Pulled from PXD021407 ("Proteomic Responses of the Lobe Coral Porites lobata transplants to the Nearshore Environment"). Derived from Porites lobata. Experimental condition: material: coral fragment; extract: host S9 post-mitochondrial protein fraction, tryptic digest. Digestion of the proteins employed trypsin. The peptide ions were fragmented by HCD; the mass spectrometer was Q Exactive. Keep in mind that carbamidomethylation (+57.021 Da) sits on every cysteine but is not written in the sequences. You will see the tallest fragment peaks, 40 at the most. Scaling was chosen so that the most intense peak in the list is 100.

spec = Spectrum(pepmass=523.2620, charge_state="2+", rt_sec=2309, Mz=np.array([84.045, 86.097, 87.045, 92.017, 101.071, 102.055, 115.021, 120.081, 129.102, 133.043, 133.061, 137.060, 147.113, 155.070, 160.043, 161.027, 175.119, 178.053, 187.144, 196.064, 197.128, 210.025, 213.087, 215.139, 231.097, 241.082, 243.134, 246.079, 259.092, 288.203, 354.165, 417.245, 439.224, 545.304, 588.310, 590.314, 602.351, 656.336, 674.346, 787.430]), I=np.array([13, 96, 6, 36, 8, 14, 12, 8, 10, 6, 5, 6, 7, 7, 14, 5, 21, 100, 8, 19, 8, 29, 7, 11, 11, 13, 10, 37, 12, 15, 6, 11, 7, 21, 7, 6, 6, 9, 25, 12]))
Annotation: {"y1": 175.119, "y2": 288.203, "y3": 417.245, "y4": 545.304, "y5": 674.346, "y6": 787.430, "b2": 259.092, "y5-H2O": 656.336, "b2-H2O": 241.082, "b3-H2O": 354.165, "a1": 102.055, "a2": 231.097, "internal-EI-CO": 215.139, "internal-EI": 243.134, "immonium E-H2O": 84.045, "immonium L/I": 86.097, "immonium Q": 101.071}
Plausible peptides: {"EEIEQELR": 0.99}
Modifications: none; Elemental formula: C43H72N12O18; Calculated monoisotopic mass: 1044.5088 Da; Intensity explained: 46%; Cleavages seen: 6 of 7; Observed mass: 1044.509 Da